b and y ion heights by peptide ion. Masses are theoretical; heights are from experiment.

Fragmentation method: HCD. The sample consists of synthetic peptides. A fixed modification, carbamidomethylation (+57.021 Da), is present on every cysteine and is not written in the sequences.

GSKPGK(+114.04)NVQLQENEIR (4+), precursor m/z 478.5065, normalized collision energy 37
[
	145.061 Th / 11.0 <b2>
	175.119 Th / 86.0 <y1>
	214.119 Th / 11.0 <b5²⁺>
	266.148 Th / 6.0 <y4²⁺>
	273.156 Th / 13.0 <b3>
	288.203 Th / 100.0 <y2>
	370.208 Th / 7.0 <b4>
	392.209 Th / 6.0 <b7²⁺>
	417.246 Th / 50.0 <y3>
	427.230 Th / 8.0 <b5>
	441.743 Th / 13.0 <b8²⁺>
	505.773 Th / 7.0 <b9²⁺>
	515.270 Th / 10.0 <y8²⁺>
	531.289 Th / 91.0 <y4>
	562.315 Th / 7.0 <b10²⁺>
	660.331 Th / 94.0 <y5>
	669.368 Th / 13.0 <b6>
	783.411 Th / 14.0 <b7>
	788.390 Th / 27.0 <y6>
	882.479 Th / 11.0 <b8>
	901.474 Th / 11.0 <y7>
	1010.538 Th / 7.0 <b9>
]

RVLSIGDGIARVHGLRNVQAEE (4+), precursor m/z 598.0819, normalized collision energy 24
[
	148.060 Th / 47.5 <y1>
	277.103 Th / 7.5 <y2>
	348.140 Th / 5.0 <y3>
	456.293 Th / 7.5 <b4>
	458.937 Th / 2.5 <b13³⁺>
	550.301 Th / 5.0 <y15³⁺>
	567.673 Th / 1.2 <b16³⁺>
	569.377 Th / 3.8 <b5>
	607.650 Th / 2.5 <y17³⁺>
	626.398 Th / 1.2 <b6>
	638.710 Th / 10.0 <b18³⁺>
	681.396 Th / 46.2 <b19³⁺>
	687.902 Th / 1.2 <b13²⁺>
	705.075 Th / 78.8 <b20³⁺>
	739.895 Th / 6.2 <y13²⁺>
	741.425 Th / 6.2 <b7>
	748.089 Th / 100.0 <b21³⁺>
	796.437 Th / 2.5 <y14²⁺>
	798.447 Th / 2.5 <b8>
	824.948 Th / 2.5 <y15²⁺>
	882.461 Th / 2.5 <y16²⁺>
	910.972 Th / 3.8 <y17²⁺>
]

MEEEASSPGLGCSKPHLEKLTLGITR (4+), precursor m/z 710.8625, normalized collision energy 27
[
	175.119 Th / 2.3 <y1>
	261.090 Th / 70.5 <b2>
	390.133 Th / 22.7 <b3>
	446.272 Th / 8.0 <y4>
	451.295 Th / 2.3 <y8²⁺>
	519.176 Th / 11.4 <b4>
	559.356 Th / 3.4 <y5>
	572.358 Th / 2.3 <y10²⁺>
	590.213 Th / 6.8 <b5>
	604.005 Th / 4.5 <y16³⁺>
	641.700 Th / 2.3 <y17³⁺>
	660.404 Th / 10.2 <y6>
	660.707 Th / 2.3 <y18³⁺>
	677.245 Th / 2.3 <b6>
	689.414 Th / 10.2 <y12²⁺>
	693.058 Th / 100.0 <y19³⁺>
	722.068 Th / 37.5 <y20³⁺>
	751.079 Th / 43.2 <y21³⁺>
	764.277 Th / 2.3 <b7>
	773.488 Th / 8.0 <y7>
	774.758 Th / 45.5 <y22³⁺>
	796.978 Th / 4.5 <y14²⁺>
	817.772 Th / 33.0 <y23³⁺>
	860.786 Th / 63.6 <y24³⁺>
	876.993 Th / 5.7 <y15²⁺>
	901.583 Th / 3.4 <y8>
	903.801 Th / 15.9 <y25³⁺>
	905.504 Th / 25.0 <y16²⁺>
	962.046 Th / 3.4 <y17²⁺>
	990.557 Th / 6.8 <y18²⁺>
	1030.625 Th / 3.4 <y9>
	1039.083 Th / 30.7 <y19²⁺>
	1082.599 Th / 4.5 <y20²⁺>
	1126.115 Th / 4.5 <y21²⁺>
	1161.634 Th / 3.4 <y22²⁺>
	1377.821 Th / 2.3 <y12>
]

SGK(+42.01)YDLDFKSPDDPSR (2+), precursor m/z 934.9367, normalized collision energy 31
[
	175.119 Th / 6.0 <y1>
	315.166 Th / 50.0 <b3>
	359.204 Th / 100.0 <y3>
	474.231 Th / 16.0 <y4>
	478.230 Th / 7.0 <b4>
	593.257 Th / 9.0 <b5>
	638.812 Th / 3.0 <y11²⁺>
	686.310 Th / 29.0 <y6>
	696.326 Th / 3.0 <y12²⁺>
	706.341 Th / 5.0 <b6>
	773.342 Th / 39.0 <y7>
	777.857 Th / 8.0 <y13²⁺>
	821.368 Th / 7.0 <b7>
	862.910 Th / 4.0 <y14²⁺>
	891.421 Th / 2.0 <y15²⁺>
	901.437 Th / 18.0 <y8>
	968.436 Th / 6.0 <b8>
	1048.506 Th / 24.0 <y9>
	1096.531 Th / 1.0 <b9>
	1163.533 Th / 21.0 <y10>
	1183.563 Th / 12.0 <b10>
	1276.617 Th / 11.0 <y11>
	1391.644 Th / 16.0 <y12>
	1395.643 Th / 3.0 <b12>
	1510.670 Th / 13.0 <b13>
	1554.707 Th / 10.0 <y13>
]